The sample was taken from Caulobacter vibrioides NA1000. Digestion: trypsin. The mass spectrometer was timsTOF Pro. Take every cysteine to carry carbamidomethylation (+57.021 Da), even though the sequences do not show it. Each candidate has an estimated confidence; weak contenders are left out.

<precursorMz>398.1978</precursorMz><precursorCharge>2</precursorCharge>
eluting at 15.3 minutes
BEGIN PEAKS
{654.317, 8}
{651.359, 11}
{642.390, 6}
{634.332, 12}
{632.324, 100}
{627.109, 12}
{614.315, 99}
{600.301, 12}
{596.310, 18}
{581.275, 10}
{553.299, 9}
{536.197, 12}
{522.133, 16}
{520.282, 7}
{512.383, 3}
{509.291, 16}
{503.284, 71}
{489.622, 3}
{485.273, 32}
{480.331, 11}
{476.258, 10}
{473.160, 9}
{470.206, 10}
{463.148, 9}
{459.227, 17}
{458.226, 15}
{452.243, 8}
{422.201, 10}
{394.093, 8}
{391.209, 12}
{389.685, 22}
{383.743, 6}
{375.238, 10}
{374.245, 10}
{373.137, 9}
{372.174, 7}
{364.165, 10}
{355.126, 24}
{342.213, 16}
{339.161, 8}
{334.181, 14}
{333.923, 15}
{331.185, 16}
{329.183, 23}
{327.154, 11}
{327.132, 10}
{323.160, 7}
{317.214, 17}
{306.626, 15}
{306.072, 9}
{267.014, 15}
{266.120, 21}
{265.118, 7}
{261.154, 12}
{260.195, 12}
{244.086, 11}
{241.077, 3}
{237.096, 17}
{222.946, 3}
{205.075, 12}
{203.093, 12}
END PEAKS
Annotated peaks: 260.195 (y2) | 317.214 (y3) | 374.245 (y4) | 503.284 (y5) | 632.324 (y6) | 536.197 (b5) | 485.273 (y5-H2O) | 614.315 (y6-H2O) | 265.118 (a2) | 389.685 (prec-NH3 2+) | 373.137 (int(EEGG))
Best candidate: YEEGGLK (prob. 0.98)
Chemical formula: C35H54N8O13
Monoisotopic mass: 794.3810 Da
Explained intensity: 41%
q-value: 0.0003
Protein match: Phosphoglycerate mutase (CCNA_02152, A0A0H3C9Z2)
Taxon: Caulobacter vibrioides
Order taken from the database: L6-K7